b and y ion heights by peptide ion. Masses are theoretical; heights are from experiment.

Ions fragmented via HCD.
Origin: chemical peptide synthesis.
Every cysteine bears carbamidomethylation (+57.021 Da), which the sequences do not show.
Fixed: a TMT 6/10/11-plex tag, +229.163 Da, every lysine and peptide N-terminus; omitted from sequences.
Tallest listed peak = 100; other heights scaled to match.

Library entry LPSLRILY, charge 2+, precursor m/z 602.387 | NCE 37
m/z=182.081 | abundance=4 | annotation=y1
m/z=295.165 | abundance=6 | annotation=y2
m/z=343.254 | abundance=48 | annotation=b1
m/z=398.766 | abundance=31 | annotation=b5++
m/z=431.263 | abundance=1 | annotation=y7++
m/z=440.307 | abundance=1 | annotation=b2
m/z=455.308 | abundance=8 | annotation=b6++
m/z=511.850 | abundance=11 | annotation=b7++
m/z=527.339 | abundance=16 | annotation=b3
m/z=564.350 | abundance=2 | annotation=y4
m/z=640.423 | abundance=8 | annotation=b4
m/z=677.434 | abundance=2 | annotation=y5
m/z=764.466 | abundance=4 | annotation=y6
m/z=861.519 | abundance=100 | annotation=y7

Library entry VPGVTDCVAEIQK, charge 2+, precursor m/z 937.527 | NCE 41
m/z=329.239 | abundance=100 | annotation=b1
m/z=376.276 | abundance=59 | annotation=y1
m/z=426.291 | abundance=4 | annotation=b2
m/z=483.313 | abundance=15 | annotation=b3
m/z=504.334 | abundance=46 | annotation=y2
m/z=582.381 | abundance=11 | annotation=b4
m/z=617.418 | abundance=30 | annotation=y3
m/z=683.429 | abundance=4 | annotation=b5
m/z=746.461 | abundance=19 | annotation=y4
m/z=798.456 | abundance=13 | annotation=b6
m/z=817.498 | abundance=25 | annotation=y5
m/z=916.567 | abundance=6 | annotation=y6
m/z=958.487 | abundance=7 | annotation=b7
m/z=1057.555 | abundance=4 | annotation=b8
m/z=1076.597 | abundance=9 | annotation=y7
m/z=1128.592 | abundance=2 | annotation=b9
m/z=1191.624 | abundance=3 | annotation=y8
m/z=1257.635 | abundance=5 | annotation=b10
m/z=1292.672 | abundance=3 | annotation=y9
m/z=1545.814 | abundance=6 | annotation=y12

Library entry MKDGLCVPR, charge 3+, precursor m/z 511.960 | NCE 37
m/z=175.119 | abundance=35 | annotation=y1
m/z=272.172 | abundance=25 | annotation=y2
m/z=359.738 | abundance=7 | annotation=b2++
m/z=361.211 | abundance=10 | annotation=b1
m/z=371.240 | abundance=7 | annotation=y3
m/z=417.251 | abundance=100 | annotation=b3++
m/z=445.762 | abundance=27 | annotation=b4++
m/z=502.304 | abundance=50 | annotation=b5++
m/z=531.271 | abundance=12 | annotation=y4
m/z=582.320 | abundance=78 | annotation=b6++
m/z=587.334 | abundance=17 | annotation=y8++
m/z=631.854 | abundance=20 | annotation=b7++
m/z=644.355 | abundance=8 | annotation=y5
m/z=701.376 | abundance=85 | annotation=y6
m/z=816.403 | abundance=11 | annotation=y7
m/z=1003.601 | abundance=2 | annotation=b5

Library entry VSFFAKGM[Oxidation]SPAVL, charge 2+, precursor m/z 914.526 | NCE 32
m/z=231.170 | abundance=6 | annotation=y2
m/z=329.239 | abundance=47 | annotation=b1
m/z=399.260 | abundance=18 | annotation=y4
m/z=416.271 | abundance=18 | annotation=b2
m/z=486.292 | abundance=5 | annotation=y5
m/z=563.339 | abundance=12 | annotation=b3
m/z=569.855 | abundance=28 | annotation=b6++
m/z=598.366 | abundance=11 | annotation=b7++
m/z=671.883 | abundance=22 | annotation=b8++
m/z=706.894 | abundance=1 | annotation=y11++
m/z=710.407 | abundance=14 | annotation=b4
m/z=715.399 | abundance=46 | annotation=b9++
m/z=763.926 | abundance=3 | annotation=b10++
m/z=781.445 | abundance=13 | annotation=b5
m/z=799.444 | abundance=70 | annotation=b11++
m/z=848.978 | abundance=100 | annotation=b12++
m/z=1047.607 | abundance=4 | annotation=y8
m/z=1118.644 | abundance=4 | annotation=y9
m/z=1138.703 | abundance=5 | annotation=b6
m/z=1195.724 | abundance=3 | annotation=b7
m/z=1265.713 | abundance=3 | annotation=y10
m/z=1342.759 | abundance=2 | annotation=b8
m/z=1412.781 | abundance=2 | annotation=y11
m/z=1429.791 | abundance=4 | annotation=b9
m/z=1499.813 | abundance=4 | annotation=y12

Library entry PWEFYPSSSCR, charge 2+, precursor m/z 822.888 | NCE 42
m/z=175.119 | abundance=52 | annotation=y1
m/z=327.223 | abundance=6 | annotation=b1
m/z=335.150 | abundance=13 | annotation=y2
m/z=422.182 | abundance=12 | annotation=y3
m/z=509.214 | abundance=13 | annotation=y4
m/z=513.302 | abundance=34 | annotation=b2
m/z=596.246 | abundance=5 | annotation=y5
m/z=642.345 | abundance=100 | annotation=b3
m/z=693.298 | abundance=38 | annotation=y6
m/z=789.413 | abundance=61 | annotation=b4
m/z=856.362 | abundance=15 | annotation=y7
m/z=952.477 | abundance=17 | annotation=b5
m/z=1003.430 | abundance=18 | annotation=y8
m/z=1132.473 | abundance=7 | annotation=y9
m/z=1318.552 | abundance=3 | annotation=y10
m/z=1470.656 | abundance=7 | annotation=b10

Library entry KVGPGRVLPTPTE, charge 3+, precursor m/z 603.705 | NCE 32
m/z=148.060 | abundance=12 | annotation=y1
m/z=249.108 | abundance=21 | annotation=y2
m/z=294.218 | abundance=13 | annotation=b1++
m/z=343.752 | abundance=12 | annotation=b2++
m/z=346.161 | abundance=71 | annotation=y3
m/z=372.263 | abundance=14 | annotation=b3++
m/z=447.209 | abundance=2 | annotation=y4
m/z=449.300 | abundance=2 | annotation=b5++
m/z=527.350 | abundance=10 | annotation=b6++
m/z=544.261 | abundance=5 | annotation=y5
m/z=576.885 | abundance=7 | annotation=b7++
m/z=587.428 | abundance=4 | annotation=b1
m/z=633.427 | abundance=33 | annotation=b8++
m/z=681.953 | abundance=7 | annotation=b9++
m/z=686.497 | abundance=2 | annotation=b2
m/z=732.477 | abundance=100 | annotation=b10++
m/z=743.518 | abundance=1 | annotation=b3
m/z=831.527 | abundance=8 | annotation=b12++
m/z=1066.589 | abundance=4 | annotation=y10
m/z=1123.611 | abundance=6 | annotation=y11
m/z=1222.679 | abundance=4 | annotation=y12

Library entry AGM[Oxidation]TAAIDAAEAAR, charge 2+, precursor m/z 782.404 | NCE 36
m/z=175.119 | abundance=45 | annotation=y1
m/z=246.156 | abundance=3 | annotation=y2
m/z=301.207 | abundance=27 | annotation=b1
m/z=317.193 | abundance=29 | annotation=y3
m/z=358.229 | abundance=16 | annotation=b2
m/z=446.236 | abundance=3 | annotation=y4
m/z=505.264 | abundance=5 | annotation=b3
m/z=517.273 | abundance=4 | annotation=y5
m/z=588.310 | abundance=100 | annotation=y6
m/z=606.312 | abundance=2 | annotation=b4
m/z=677.349 | abundance=5 | annotation=b5
m/z=703.337 | abundance=10 | annotation=y7
m/z=748.386 | abundance=11 | annotation=b6
m/z=816.421 | abundance=8 | annotation=y8
m/z=861.470 | abundance=3 | annotation=b7
m/z=887.458 | abundance=9 | annotation=y9
m/z=958.495 | abundance=44 | annotation=y10
m/z=976.497 | abundance=8 | annotation=b8
m/z=1047.534 | abundance=2 | annotation=b9
m/z=1059.543 | abundance=13 | annotation=y11
m/z=1118.571 | abundance=2 | annotation=b10

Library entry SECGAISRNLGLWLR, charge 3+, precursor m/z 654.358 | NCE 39
m/z=175.119 | abundance=100 | annotation=y1
m/z=288.203 | abundance=10 | annotation=y2
m/z=317.202 | abundance=10 | annotation=b1
m/z=446.245 | abundance=15 | annotation=b2
m/z=474.282 | abundance=9 | annotation=y3
m/z=545.779 | abundance=11 | annotation=b8++
m/z=557.828 | abundance=3 | annotation=y9++
m/z=587.366 | abundance=5 | annotation=y4
m/z=602.801 | abundance=7 | annotation=b9++
m/z=606.275 | abundance=5 | annotation=b3
m/z=614.370 | abundance=4 | annotation=y10++
m/z=644.388 | abundance=30 | annotation=y5
m/z=659.343 | abundance=4 | annotation=b10++
m/z=663.297 | abundance=27 | annotation=b4
m/z=678.399 | abundance=4 | annotation=y12++
m/z=687.854 | abundance=27 | annotation=b11++
m/z=734.334 | abundance=43 | annotation=b5
m/z=744.396 | abundance=34 | annotation=b12++
m/z=757.472 | abundance=13 | annotation=y6
m/z=758.414 | abundance=9 | annotation=y13++
m/z=822.936 | abundance=6 | annotation=y14++
m/z=837.435 | abundance=18 | annotation=b13++
m/z=847.418 | abundance=12 | annotation=b6
m/z=871.515 | abundance=16 | annotation=y7
m/z=893.977 | abundance=9 | annotation=b14++
m/z=934.450 | abundance=3 | annotation=b7

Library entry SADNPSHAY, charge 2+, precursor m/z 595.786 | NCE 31
m/z=182.081 | abundance=3 | annotation=y1
m/z=253.118 | abundance=4 | annotation=y2
m/z=390.177 | abundance=19 | annotation=y3
m/z=469.730 | abundance=55 | annotation=b7++
m/z=477.209 | abundance=2 | annotation=y4
m/z=503.266 | abundance=26 | annotation=b3
m/z=505.249 | abundance=46 | annotation=b8++
m/z=574.262 | abundance=6 | annotation=y5
m/z=617.309 | abundance=52 | annotation=b4
m/z=688.305 | abundance=7 | annotation=y6
m/z=714.362 | abundance=6 | annotation=b5
m/z=801.394 | abundance=100 | annotation=b6
m/z=938.453 | abundance=4 | annotation=b7

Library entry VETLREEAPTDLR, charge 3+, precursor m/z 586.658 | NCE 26
m/z=175.119 | abundance=2 | annotation=y1
m/z=288.203 | abundance=49 | annotation=y2
m/z=414.761 | abundance=1 | annotation=b5++
m/z=543.803 | abundance=3 | annotation=b7++
m/z=579.322 | abundance=1 | annotation=b8++
m/z=601.330 | abundance=1 | annotation=y5
m/z=650.846 | abundance=1 | annotation=y11++
m/z=672.367 | abundance=1 | annotation=y6
m/z=735.885 | abundance=100 | annotation=b11++
m/z=792.428 | abundance=2 | annotation=b12++
m/z=801.410 | abundance=3 | annotation=y7

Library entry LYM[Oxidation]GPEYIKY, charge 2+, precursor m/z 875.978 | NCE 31
m/z=343.254 | abundance=100 | annotation=b1
m/z=506.318 | abundance=73 | annotation=b2
m/z=539.339 | abundance=63 | annotation=y2
m/z=652.423 | abundance=33 | annotation=y3
m/z=653.353 | abundance=21 | annotation=b3
m/z=710.374 | abundance=16 | annotation=b4
m/z=785.441 | abundance=35 | annotation=b9++
m/z=815.486 | abundance=40 | annotation=y4
m/z=936.470 | abundance=12 | annotation=b6
m/z=1041.582 | abundance=44 | annotation=y6
m/z=1098.603 | abundance=77 | annotation=y7
m/z=1212.617 | abundance=13 | annotation=b8
m/z=1245.639 | abundance=9 | annotation=y8
m/z=1408.702 | abundance=21 | annotation=y9

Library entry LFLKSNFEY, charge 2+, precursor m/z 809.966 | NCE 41
m/z=182.081 | abundance=4 | annotation=y1
m/z=343.254 | abundance=100 | annotation=b1
m/z=480.836 | abundance=13 | annotation=b4++
m/z=490.323 | abundance=98 | annotation=b2
m/z=524.352 | abundance=10 | annotation=b5++
m/z=581.373 | abundance=37 | annotation=b6++
m/z=603.407 | abundance=48 | annotation=b3
m/z=654.908 | abundance=9 | annotation=b7++
m/z=719.429 | abundance=8 | annotation=b8++
m/z=1016.525 | abundance=16 | annotation=y6
m/z=1129.609 | abundance=8 | annotation=y7
m/z=1276.677 | abundance=10 | annotation=y8